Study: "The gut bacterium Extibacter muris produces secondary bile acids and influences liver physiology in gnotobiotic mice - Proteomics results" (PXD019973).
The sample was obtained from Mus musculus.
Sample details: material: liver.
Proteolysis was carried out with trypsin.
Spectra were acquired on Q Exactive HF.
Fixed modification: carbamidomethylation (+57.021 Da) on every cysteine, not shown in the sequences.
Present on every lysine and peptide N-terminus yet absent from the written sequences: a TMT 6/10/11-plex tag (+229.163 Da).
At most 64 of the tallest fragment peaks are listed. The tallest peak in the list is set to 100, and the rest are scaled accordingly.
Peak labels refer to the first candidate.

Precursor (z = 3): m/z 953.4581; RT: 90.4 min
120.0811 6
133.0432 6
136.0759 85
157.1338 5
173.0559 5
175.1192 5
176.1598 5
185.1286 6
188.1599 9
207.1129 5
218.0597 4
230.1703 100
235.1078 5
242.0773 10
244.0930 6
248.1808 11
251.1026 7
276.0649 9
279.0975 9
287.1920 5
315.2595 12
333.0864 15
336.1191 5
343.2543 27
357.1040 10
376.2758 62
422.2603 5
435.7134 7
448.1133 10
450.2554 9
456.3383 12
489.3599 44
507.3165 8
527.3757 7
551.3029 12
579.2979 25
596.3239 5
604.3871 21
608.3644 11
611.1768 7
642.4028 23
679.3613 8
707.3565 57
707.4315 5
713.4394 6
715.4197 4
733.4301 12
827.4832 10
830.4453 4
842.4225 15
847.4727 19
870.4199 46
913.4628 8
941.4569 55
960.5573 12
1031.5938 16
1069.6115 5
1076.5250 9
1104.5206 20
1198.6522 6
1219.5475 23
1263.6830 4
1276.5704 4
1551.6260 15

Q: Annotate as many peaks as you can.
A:
376.2758 → y1
489.3599 → y2
604.3871 → y3
733.4301 → y4
847.4727 → y5
960.5573 → y6
1031.5938 → y7
287.1920 → b1
450.2554 → b2
579.2979 → b3
707.3565 → b4
870.4199 → b5
941.4569 → b6
1104.5206 → b7
1219.5475 → b8
1276.5704 → b9
1551.6260 → b11
715.4197 → y4-18
830.4453 → y5-17
422.2603 → a2
551.3029 → a3
679.3613 → a4
842.4225 → a5
913.4628 → a6
1076.5250 → a7
157.1338 → int. IA-28
173.0559 → int. DG
185.1286 → int. IA
207.1129 → int. YA-28
218.0597 → int. GC
235.1078 → int. YA
244.0930 → int. NE
251.1026 → int. YD-28
276.0649 → int. CD
279.0975 → int. YD
333.0864 → int. DGC
336.1191 → int. YDG
448.1133 → int. DGCD
133.0432 → C(cam) immonium
136.0759 → Y immonium
230.1703 → cleaved tag

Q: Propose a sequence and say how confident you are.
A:
* GYEQYAYDGCDYIALNEDLK (99%)